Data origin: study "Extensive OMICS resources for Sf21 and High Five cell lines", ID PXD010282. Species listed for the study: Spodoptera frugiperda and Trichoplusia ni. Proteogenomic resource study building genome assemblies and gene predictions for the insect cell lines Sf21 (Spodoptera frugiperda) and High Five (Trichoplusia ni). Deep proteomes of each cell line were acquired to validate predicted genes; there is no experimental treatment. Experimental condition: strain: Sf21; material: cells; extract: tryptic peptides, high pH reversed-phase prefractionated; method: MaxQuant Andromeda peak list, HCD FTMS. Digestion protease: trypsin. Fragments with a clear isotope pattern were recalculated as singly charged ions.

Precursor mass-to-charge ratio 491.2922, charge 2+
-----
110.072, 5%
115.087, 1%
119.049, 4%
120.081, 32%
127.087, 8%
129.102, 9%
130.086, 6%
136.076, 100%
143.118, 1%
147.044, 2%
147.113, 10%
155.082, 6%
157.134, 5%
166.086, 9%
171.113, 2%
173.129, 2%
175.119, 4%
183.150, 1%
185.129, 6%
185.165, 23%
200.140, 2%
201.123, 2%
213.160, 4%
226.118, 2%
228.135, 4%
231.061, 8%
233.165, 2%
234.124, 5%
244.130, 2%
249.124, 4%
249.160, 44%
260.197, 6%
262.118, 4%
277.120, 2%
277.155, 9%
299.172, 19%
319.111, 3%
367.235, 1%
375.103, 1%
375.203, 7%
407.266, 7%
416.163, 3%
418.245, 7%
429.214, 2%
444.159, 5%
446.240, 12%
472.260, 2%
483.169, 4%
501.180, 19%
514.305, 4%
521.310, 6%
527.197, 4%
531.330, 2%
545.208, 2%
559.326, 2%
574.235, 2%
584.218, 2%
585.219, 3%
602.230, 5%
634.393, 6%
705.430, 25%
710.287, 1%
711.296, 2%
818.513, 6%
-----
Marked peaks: 136.076: imm(Y); 249.160: a2; 120.081: imm(F); 705.430: y6; 299.172: int(ALN); 446.240: int(ALNF); 147.113: y1; 277.155: b2; 129.102: y1-H2O; 375.203: int(LNF); 407.266: y3; 521.310: y4; 185.129: int(LA); 818.513: y7; 260.197: y2; 130.086: y1-NH3; 634.393: y5; 234.124: int(NF-CO); 157.134: int(LA-CO); 228.135: int(LN); 262.118: int(NF); 200.140: int(LN-CO)
Candidate peptides:
#1 YLALNFLK (0.99)
PTMs: none | Molecular formula: C49H76N10O11 | Precursor mass error: +0.3 ppm | Cleavages seen: 7 of 7 | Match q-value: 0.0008 | Protein match: Uncharacterized protein LOC118276698 isoform X1 (LOC118276698, A0A9R0DZ17) | Position in protein: 327-334 | Order not fixed by the main ion series: none